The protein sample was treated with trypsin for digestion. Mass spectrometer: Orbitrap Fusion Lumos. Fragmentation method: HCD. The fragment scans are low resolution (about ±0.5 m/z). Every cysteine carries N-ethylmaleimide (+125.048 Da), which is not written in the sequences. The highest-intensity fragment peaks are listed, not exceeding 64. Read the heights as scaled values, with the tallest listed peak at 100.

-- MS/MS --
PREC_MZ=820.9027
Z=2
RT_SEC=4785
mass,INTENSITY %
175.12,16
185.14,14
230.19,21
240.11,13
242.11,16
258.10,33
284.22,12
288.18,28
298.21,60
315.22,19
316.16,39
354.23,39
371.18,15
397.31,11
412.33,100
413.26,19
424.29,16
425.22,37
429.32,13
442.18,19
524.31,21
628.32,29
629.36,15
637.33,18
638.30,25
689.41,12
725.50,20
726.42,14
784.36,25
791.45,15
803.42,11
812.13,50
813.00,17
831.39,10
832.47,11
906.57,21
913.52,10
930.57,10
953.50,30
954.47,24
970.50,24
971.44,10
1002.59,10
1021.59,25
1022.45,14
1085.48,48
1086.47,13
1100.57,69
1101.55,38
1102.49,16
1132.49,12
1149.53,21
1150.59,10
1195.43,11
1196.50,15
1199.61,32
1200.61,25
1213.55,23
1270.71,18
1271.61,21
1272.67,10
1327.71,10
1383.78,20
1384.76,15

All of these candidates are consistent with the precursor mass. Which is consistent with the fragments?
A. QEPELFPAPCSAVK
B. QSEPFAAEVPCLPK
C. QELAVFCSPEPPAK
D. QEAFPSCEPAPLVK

Candidate C. Looking at matched b and y ions, we get 2 for A, 2 for B, 12 for C and 2 for D.

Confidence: 0.99
Peak labels:
230.19 a2
240.11 b2-H2O
258.10 b2
298.21 y3-NH3
315.22 y3
354.23 b3-NH3
371.18 b3
412.33 y4
413.26 y4 M+1
424.29 b4-H2O
425.22 b4-NH3
442.18 b4
524.31 b5-NH3 or y5-NH3
638.30 y6
725.50 y7
812.13 precursor-H2O^2
953.50 y8
954.47 y8 M+1
1100.57 y9
1101.55 y9 M+1
1199.61 y10
1200.61 y10 M+1
1270.71 y11
1383.78 y12
1384.76 y12 M+1